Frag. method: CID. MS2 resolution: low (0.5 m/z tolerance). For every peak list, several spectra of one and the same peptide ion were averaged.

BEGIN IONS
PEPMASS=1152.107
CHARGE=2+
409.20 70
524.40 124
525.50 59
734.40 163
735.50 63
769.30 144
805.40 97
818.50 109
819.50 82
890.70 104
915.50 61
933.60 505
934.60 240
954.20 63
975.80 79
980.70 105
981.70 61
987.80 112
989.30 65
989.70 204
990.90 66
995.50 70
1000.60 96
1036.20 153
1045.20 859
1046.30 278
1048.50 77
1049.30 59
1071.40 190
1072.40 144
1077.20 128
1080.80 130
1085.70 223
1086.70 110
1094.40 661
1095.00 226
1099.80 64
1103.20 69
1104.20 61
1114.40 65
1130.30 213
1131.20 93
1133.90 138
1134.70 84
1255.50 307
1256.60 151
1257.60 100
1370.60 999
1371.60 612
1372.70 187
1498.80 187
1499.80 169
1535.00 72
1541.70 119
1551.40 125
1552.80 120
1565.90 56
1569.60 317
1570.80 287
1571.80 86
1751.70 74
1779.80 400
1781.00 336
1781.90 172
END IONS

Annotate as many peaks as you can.
524.40 (y_5), 734.40 (y_7), 805.40 (y_8), 933.60 (y_9), 1048.50 (y_10), 1045.20 (y_20^2), 769.30 (b_7), 1071.40 (b_10), 1255.50 (b_12), 1370.60 (b_13), 1498.80 (b_14), 1569.60 (b_15), 1779.80 (b_17), 989.70 (b_19^2), 1094.40 (b_21^2), 409.20 (y_4-18), 915.50 (y_9-18), 1036.20 (y_20-18^2), 1114.40 (a_11), 1541.70 (a_15), 735.50 (y_7 iso1), 934.60 (y_9 iso1), 1049.30 (y_10 iso1), 1072.40 (b_10 iso1), 1256.60 (b_12 iso1), 1371.60 (b_13 iso1), 1499.80 (b_14 iso1), 1781.00 (b_17 iso1)

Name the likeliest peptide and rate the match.
VDRPTAEC[Carbamidomethyl]AAALDKAPLPTPLP (confident)